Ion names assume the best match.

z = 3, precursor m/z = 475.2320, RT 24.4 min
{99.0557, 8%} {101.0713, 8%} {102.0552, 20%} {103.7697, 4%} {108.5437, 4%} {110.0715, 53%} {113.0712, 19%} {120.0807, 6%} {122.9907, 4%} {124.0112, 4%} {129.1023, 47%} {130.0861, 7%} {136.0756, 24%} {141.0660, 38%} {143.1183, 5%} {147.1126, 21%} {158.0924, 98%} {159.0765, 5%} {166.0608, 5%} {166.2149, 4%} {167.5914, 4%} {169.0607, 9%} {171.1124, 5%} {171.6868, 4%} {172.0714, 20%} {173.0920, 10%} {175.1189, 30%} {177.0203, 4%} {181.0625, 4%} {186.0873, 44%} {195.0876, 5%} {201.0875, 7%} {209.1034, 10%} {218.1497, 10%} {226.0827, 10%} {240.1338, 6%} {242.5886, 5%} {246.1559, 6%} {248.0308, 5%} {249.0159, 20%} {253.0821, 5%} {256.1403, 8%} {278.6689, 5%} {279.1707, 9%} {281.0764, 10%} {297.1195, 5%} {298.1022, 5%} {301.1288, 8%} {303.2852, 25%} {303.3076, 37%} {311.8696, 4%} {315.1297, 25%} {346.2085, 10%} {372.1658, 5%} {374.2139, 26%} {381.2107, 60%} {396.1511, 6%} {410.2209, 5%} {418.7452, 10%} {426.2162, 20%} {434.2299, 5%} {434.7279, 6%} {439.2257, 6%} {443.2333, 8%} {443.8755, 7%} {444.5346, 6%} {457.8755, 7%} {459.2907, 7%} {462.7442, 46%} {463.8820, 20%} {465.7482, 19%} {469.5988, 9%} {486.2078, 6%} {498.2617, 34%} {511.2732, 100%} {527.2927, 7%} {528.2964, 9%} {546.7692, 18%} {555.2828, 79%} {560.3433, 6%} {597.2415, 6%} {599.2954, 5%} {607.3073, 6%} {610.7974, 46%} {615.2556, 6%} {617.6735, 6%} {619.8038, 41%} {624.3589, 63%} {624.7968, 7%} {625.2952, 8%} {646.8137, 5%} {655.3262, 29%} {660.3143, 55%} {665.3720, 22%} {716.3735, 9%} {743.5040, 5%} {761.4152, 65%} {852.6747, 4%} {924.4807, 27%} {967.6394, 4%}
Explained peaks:
y1 175.12
y2 246.16
y3 374.21
y4 511.27
y4++ 256.14
y5 624.36
y6 761.42
y6++ 381.21
y7 924.48
y7++ 462.74
y8++ 498.26
y9++ 555.28
y10++ 619.80
y11++ 655.33
b2 186.09
b3 315.13
y9-NH3++ 546.77
y10-H2O++ 610.80
y11-NH3++ 646.81
b2-NH3 169.06
b3-H2O 297.12
b3-NH3 298.10
a2 158.09
int AE-CO 173.09
int AE 201.09
int YH 301.13
int AYH 372.17
int NAYH 486.21
imm. Q 101.07
imm. E 102.06
imm. H 110.07
imm. Y 136.08
Best candidate: NAENAYHIHQAR
Confidence in the match: 99%
Molecular formula: C60H90N22O19 | Explained intensity: 59% | Backbone bonds with an ion: 11 of 11 | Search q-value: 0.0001 | Organism: Mus musculus | Neutral mass: 1422.674 Da

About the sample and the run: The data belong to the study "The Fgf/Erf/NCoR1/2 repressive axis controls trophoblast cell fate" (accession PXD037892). The sample was sourced from Mus musculus. Experimental condition: strain: TSGFP trophoblast stem cell line; material: trophoblast stem cells; genotype: Tbl1x-3xFlag overexpression; treatment: PD0325901; dose: 3 µM; extract: anti-FLAG co-immunoprecipitation of nuclear extract, on-bead digest; method: Q Exactive HF. The protease used was trypsin. The peptide ions were fragmented by HCD.